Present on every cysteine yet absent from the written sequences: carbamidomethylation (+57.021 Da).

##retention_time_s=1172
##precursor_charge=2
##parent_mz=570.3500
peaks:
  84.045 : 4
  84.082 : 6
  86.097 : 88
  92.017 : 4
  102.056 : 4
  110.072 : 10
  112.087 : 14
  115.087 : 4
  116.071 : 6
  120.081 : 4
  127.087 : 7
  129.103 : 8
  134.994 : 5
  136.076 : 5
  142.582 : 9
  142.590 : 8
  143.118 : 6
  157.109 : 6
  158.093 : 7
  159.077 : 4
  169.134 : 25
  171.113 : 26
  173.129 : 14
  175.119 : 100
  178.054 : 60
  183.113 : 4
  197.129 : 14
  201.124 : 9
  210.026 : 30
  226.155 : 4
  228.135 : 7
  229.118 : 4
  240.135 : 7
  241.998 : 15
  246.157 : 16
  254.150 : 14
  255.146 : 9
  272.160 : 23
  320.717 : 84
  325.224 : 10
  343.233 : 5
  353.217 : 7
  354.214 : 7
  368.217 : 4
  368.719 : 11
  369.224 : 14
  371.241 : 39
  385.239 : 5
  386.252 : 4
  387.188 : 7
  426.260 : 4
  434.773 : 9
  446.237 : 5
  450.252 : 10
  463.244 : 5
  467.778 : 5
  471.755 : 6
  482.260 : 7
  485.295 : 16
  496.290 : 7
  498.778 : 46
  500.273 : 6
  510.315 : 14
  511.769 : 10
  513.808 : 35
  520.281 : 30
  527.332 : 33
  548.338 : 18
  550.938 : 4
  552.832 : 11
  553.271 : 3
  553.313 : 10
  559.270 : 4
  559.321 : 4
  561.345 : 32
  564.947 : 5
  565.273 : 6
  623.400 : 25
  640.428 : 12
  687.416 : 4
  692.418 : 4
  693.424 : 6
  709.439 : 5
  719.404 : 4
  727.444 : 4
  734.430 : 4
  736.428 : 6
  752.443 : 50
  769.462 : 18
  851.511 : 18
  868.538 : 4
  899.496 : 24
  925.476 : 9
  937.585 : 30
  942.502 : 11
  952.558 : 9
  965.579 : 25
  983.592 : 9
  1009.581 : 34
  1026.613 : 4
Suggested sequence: IGTVEIRPVR
ID confidence: near certain
Competing matches: none close
Monoisotopic mass: 1138.6822 Da
Explained intensity: 57%
Backbone bonds with an ion: 6 of 9
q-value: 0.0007
Protein: YCII-related domain-containing protein (NITINOP_1531, A0A0S4KTL1)
Residues: 104-113
Taxon: Candidatus Nitrospira
Neutral mass: 1138.685 Da
Residues whose order the peaks leave open: V4-E5, I6-R7, P8-V9
Peaks accounted for: 84.045 is imm E-H2O, 86.097 is imm L/I, 102.056 is imm E, 112.087 is imm R-NH3, 143.118 is a2, 157.109 is y1-H2O, 158.093 is y1-NH3, 159.077 is int(GT), 169.134 is int(PV-CO), 171.113 is b2, 173.129 is int(TV-CO), 175.119 is y1, 183.113 is int(TV-H2O), 197.129 is int(PV), 201.124 is int(TV), 229.118 is int(VE), 254.150 is b3-H2O, 272.160 is b3, 320.717 is y5^2+, 353.217 is b4-H2O, 354.214 is y3-NH3, 371.241 is y3, 387.188 is int(GTVE), 426.260 is y7-NH3^2+, 434.773 is y7^2+, 482.260 is b5-H2O, 485.295 is y8^2+, 496.290 is int(EIRP), 500.273 is b5, 510.315 is y4-NH3, 513.808 is y9^2+, 561.345 is precursor-H2O^2+, 623.400 is y5-NH3, 640.428 is y5, 769.462 is b7, 851.511 is y7-NH3, 868.538 is y7, 937.585 is a9, 952.558 is y8-NH3, 965.579 is b9, 1009.581 is y9-NH3, 1026.613 is y9

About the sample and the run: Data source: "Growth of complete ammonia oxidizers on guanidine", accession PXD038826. organism=Candidatus Nitrospira inopinata. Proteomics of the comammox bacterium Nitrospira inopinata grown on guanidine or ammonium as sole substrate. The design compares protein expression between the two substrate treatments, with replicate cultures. Enzymatic digestion was performed using trypsin. Which instrument and fragmentation? Q Exactive HF and HCD.